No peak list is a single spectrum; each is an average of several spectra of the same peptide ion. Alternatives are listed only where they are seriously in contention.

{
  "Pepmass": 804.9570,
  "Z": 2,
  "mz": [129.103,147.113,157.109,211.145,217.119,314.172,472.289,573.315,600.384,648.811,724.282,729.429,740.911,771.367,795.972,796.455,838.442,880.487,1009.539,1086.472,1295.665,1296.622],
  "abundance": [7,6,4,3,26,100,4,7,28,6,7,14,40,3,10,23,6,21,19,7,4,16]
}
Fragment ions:
147.113,y_1
600.384,y_5
729.429,y_6
880.487,b_8
1009.539,b_9
129.103,y_1-18
796.455,prec-17^2
Peptide: RIVLPEGDEPRTVK - low

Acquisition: The analysed material came from Escherichia coli. Fragmentation mode: HCD.